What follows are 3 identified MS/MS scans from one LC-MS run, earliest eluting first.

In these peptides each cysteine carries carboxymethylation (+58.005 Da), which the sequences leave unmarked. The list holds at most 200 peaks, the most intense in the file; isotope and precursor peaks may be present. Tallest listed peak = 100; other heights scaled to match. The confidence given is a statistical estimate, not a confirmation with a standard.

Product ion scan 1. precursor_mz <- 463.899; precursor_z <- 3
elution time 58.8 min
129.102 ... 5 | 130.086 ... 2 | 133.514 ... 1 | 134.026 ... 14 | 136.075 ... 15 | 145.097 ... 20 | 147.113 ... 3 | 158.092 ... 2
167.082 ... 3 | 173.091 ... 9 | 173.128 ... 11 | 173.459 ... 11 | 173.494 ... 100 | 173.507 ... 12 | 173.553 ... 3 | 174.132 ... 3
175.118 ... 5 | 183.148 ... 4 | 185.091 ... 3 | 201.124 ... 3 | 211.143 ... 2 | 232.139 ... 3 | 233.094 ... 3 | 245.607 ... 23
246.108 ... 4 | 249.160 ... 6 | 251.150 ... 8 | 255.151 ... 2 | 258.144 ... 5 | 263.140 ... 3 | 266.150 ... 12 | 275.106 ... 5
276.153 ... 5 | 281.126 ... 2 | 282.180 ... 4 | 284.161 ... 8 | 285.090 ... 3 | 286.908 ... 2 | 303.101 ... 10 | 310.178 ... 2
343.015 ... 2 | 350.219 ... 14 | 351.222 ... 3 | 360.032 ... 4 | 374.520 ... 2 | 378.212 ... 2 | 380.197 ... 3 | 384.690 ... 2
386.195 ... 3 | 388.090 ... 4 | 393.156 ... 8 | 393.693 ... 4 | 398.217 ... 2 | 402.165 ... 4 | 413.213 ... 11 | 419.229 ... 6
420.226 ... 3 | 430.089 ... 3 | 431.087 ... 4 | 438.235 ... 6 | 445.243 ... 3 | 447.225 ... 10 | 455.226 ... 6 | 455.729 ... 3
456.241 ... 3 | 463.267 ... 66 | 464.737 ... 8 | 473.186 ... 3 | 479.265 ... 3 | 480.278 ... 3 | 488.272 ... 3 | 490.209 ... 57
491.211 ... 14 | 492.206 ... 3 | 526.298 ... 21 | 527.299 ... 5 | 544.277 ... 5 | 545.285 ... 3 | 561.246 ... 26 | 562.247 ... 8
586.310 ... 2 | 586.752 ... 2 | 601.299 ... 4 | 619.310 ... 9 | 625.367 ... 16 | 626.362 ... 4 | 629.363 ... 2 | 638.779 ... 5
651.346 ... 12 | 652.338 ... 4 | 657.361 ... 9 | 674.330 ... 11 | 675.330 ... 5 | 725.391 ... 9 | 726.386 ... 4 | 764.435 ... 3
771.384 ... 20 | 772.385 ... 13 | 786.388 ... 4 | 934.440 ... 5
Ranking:
* TAPSVYPLAPCGR - high, 99%
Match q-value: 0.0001
Order taken from the database: T1-A2, P3-V5
Labelled peaks:
136.08 immonium Y
145.10 a2
158.09 y1-NH3
173.09 b2
175.12 y1
232.14 y2
245.61 y4++
246.11 y4++ iso1
266.15 int(PSV-H2O)
281.13 y5++
282.18 int(PLA)
284.16 int(PSV)
386.20 y7++
393.16 y3
438.24 b5-H2O
445.24 int(YPLA)
447.23 int(PSVY)
456.24 b5
473.19 y4-NH3
490.21 y4
491.21 y4 iso1
544.28 int(PSVYP)
545.29 int(PSVYP) iso1
561.25 y5
562.25 y5 iso1
601.30 b6-H2O
619.31 b6
657.36 int(PSVYPL)
674.33 y6
675.33 y6 iso1
771.38 y7
772.39 y7 iso1
934.44 y8

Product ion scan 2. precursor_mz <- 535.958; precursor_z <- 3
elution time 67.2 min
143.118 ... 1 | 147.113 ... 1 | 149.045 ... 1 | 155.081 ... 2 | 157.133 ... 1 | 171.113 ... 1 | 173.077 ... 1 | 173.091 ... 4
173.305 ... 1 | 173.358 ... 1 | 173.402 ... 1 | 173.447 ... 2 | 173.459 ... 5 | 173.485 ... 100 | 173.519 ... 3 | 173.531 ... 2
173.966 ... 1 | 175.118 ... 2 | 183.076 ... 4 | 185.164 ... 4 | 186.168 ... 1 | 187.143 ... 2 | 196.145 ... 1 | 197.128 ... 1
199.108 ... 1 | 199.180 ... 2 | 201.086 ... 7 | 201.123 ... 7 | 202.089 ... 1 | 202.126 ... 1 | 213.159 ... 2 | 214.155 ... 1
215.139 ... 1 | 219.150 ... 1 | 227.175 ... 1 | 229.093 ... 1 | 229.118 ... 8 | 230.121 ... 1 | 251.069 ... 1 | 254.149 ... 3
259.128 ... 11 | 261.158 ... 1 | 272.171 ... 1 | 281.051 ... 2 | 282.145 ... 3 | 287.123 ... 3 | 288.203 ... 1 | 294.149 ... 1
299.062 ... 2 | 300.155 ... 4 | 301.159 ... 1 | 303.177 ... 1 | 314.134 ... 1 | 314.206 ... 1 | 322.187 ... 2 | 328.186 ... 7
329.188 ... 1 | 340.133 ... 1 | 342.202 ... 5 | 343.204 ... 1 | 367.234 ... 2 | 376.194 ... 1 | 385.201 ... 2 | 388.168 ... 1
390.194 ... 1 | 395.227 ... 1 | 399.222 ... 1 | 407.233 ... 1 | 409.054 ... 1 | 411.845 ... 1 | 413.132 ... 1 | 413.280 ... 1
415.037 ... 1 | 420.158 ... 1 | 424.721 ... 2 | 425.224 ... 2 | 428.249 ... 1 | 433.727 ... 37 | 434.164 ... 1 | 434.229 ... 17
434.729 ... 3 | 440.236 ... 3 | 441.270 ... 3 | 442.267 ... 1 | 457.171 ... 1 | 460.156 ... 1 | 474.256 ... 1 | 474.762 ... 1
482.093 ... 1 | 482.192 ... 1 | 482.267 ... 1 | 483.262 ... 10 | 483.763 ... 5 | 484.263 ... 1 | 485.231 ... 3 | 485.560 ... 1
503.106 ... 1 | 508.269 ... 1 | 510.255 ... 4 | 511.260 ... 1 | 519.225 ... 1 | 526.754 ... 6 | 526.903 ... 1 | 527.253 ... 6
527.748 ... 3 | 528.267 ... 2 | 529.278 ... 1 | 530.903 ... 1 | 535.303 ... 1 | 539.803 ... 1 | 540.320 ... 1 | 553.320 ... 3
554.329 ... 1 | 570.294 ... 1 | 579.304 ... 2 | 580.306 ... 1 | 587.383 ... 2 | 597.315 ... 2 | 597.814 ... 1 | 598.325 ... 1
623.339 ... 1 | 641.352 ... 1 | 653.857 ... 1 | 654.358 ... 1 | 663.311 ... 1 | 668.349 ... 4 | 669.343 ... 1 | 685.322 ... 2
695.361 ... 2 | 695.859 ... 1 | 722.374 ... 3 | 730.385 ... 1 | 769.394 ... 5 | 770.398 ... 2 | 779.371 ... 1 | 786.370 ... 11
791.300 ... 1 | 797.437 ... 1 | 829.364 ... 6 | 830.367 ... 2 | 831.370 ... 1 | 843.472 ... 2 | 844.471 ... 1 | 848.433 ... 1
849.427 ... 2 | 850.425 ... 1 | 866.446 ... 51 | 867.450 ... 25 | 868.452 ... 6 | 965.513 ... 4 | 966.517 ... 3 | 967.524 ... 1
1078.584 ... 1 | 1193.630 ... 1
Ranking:
* EAVLDIVPTDIHQR - high, 99%
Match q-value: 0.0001
Order taken from the database: E1-A2
Labelled peaks:
143.12 int(AV-CO)
171.11 int(AV)
173.09 a2
175.12 y1
183.08 b2-H2O
185.16 int(VL-CO)
186.17 int(VL-CO) iso1
197.13 int(VP)
199.11 int(PT)
201.09 b2
201.12 int(LD-CO)
202.09 b2 iso1
202.13 int(LD-CO) iso1
213.16 int(VL)
229.12 int(LD)
230.12 int(LD) iso1
282.15 b3-H2O
300.16 b3
301.16 b3 iso1
303.18 y2
314.13 int(PTD)
328.19 int(VLD)
329.19 int(VLD) iso1
342.20 int(LDI)
343.20 int(LDI) iso1
376.19 y6-H2O++
385.20 y6++
395.23 b4-H2O
399.22 int(AVLD)
424.72 y7-H2O++
425.22 y7-H2O++ iso1
433.73 y7++
434.23 y7++ iso1
434.73 y7++ iso2
440.24 y3
441.27 int(VLDI)
474.26 y8-H2O++
474.76 y8-H2O++ iso1
483.26 y8++
483.76 y8++ iso1
484.26 y8++ iso2
510.26 b5-H2O
511.26 b5-H2O iso1
528.27 b5
539.80 y9++
553.32 y4
554.33 y4 iso1
597.32 y10++
597.81 y10++ iso1
623.34 b6-H2O
641.35 b6
653.86 y11++
654.36 y11++ iso1
668.35 y5
769.39 y6
770.40 y6 iso1
848.43 y7-H2O
849.43 y7-NH3
850.43 y7-NH3 iso1
866.45 y7
867.45 y7 iso1
868.45 y7 iso2
965.51 y8
966.52 y8 iso1
967.52 y8 iso2
1193.63 y10

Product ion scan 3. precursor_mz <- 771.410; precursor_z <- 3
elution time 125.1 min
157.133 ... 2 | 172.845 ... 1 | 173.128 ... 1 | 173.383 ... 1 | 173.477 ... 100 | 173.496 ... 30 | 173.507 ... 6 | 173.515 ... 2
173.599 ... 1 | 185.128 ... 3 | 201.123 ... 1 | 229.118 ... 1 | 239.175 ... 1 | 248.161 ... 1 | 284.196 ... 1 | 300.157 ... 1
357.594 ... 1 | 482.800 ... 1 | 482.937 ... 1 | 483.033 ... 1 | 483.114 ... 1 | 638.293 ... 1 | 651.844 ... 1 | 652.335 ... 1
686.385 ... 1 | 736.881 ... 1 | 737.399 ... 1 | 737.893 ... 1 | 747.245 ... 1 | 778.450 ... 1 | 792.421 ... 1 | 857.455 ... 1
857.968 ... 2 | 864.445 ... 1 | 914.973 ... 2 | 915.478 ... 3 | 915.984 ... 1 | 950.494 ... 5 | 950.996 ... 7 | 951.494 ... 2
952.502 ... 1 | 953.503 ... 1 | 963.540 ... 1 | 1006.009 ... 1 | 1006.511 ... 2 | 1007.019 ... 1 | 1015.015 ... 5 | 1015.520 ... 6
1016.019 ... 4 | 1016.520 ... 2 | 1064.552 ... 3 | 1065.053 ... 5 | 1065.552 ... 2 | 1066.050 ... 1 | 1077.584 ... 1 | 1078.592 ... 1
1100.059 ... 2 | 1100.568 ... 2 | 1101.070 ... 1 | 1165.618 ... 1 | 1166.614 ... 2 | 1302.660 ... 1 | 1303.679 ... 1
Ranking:
* LAVEADLQGLHNVFDDLTLTK - high, 99%
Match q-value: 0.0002
Order taken from the database: L7-Q8, G9-L10, N12-L19, T20-K21
Labelled peaks:
157.13 a2
185.13 b2
248.16 y2
284.20 b3
651.84 y11++
736.88 y13++
792.42 y14-NH3++
857.46 y15++
914.97 y16++
915.48 y16++ iso1
915.98 y16++ iso2
950.49 y17++
951.00 y17++ iso1
951.49 y17++ iso2
1006.01 y18-H2O++
1006.51 y18-NH3++
1007.02 y18-NH3++ iso1
1015.02 y18++
1015.52 y18++ iso1
1016.02 y18++ iso2
1016.52 y18++ iso3
1064.55 y19++
1065.05 y19++ iso1
1065.55 y19++ iso2
1066.05 y19++ iso3
1100.06 y20++
1100.57 y20++ iso1
1101.07 y20++ iso2
1165.62 y10
1166.61 y10 iso1
1302.66 y11

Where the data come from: Biological source: Sus scrofa. Sample conditions: material: small intestinal submucosa; treatment: decellularized (commercial). Peptides were produced with trypsin as the protease. Data acquired on Orbitrap Fusion.